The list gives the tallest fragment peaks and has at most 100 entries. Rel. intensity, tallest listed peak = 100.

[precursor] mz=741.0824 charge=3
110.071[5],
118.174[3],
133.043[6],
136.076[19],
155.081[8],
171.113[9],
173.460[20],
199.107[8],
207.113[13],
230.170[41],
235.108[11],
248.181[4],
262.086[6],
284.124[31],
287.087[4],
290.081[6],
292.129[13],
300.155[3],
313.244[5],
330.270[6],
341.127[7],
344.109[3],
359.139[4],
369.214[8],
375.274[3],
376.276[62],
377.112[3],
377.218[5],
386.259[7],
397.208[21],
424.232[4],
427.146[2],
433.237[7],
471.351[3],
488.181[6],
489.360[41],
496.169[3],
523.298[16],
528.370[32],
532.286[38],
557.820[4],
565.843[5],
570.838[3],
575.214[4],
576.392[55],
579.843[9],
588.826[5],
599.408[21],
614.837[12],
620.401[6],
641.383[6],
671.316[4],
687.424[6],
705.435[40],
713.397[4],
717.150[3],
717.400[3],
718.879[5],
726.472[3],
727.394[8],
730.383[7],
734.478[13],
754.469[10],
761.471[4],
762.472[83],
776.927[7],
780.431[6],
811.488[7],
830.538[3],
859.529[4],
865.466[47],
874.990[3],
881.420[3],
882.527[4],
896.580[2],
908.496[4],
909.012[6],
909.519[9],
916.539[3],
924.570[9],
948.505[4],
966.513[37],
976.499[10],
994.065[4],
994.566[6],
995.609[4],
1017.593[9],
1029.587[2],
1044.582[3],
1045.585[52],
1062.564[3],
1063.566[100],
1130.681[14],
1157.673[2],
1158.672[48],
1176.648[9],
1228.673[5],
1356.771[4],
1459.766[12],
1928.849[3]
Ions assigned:
  133.043 imm C(cam)
  136.076 imm Y
  155.081 internal PG
  171.113 internal GL
  199.107 internal PT
  207.113 a2+
  230.170 whole tag
  235.108 b2+
  262.086 internal TC(+57.02)
  284.124 internal PGE
  290.081 internal C(+57.02)E
  292.129 b3+
  300.155 internal GEL
  341.127 internal PTC(+57.02)-H2O
  359.139 internal PTC(+57.02)
  376.276 y1+
  377.112 internal C(+57.02)ES
  397.208 internal PGEL
  424.232 y5-H2O++
  433.237 y5++
  471.351 y2-H2O+
  488.181 internal PTC(+57.02)E
  489.360 y2+
  523.298 b8++
  528.370 internal GLK(+229.16)
  532.286 y7++
  570.838 b9-H2O++
  575.214 internal PTC(+57.02)ES
  576.392 y3+
  579.843 b9++
  588.826 y8++
  599.408 internal AGLK(+229.16)
  641.383 internal K(+229.16)PGE
  687.424 y4-H2O+
  705.435 y4+
  730.383 y11++
  734.478 a5+
  762.472 b5+
  859.529 b6+
  865.466 y5+
  909.012 y12++
  909.519 y12++ M+1
  916.539 b7+
  948.505 y6-H2O+
  966.513 y6+
  994.065 y14++
  994.566 y14++ M+1
  1017.593 a8+
  1029.587 y15++
  1045.585 b8+
  1063.566 y7+
  1130.681 a9+
  1158.672 b9+
  1176.648 y8+
  1356.771 b11+
  1459.766 y11+
Putative peptide: YAGLK(+229.16)PGELPTC(+57.02)ESLK(+229.16)
Probability correct: 99%
Lower-ranked matches: none
Formula: C94[13C]8H167N21[15N]2O29S
Calculated monoisotopic mass: 2220.2230 Da
Precursor error: +1.1 ppm
Share of listed intensity explained: 82%
Cleavages seen: 15 of 15
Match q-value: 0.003
Protein: Phosphoglycerate mutase 2 (PGAM2, P15259)
Location: 142-157
Stretches of unproven order: none

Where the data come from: Source organism: Homo sapiens. Recorded for this sample: material: sperm from semen; clinical group: normal. Digest: trypsin. Fragmentation: HCD; instrument: Orbitrap Fusion.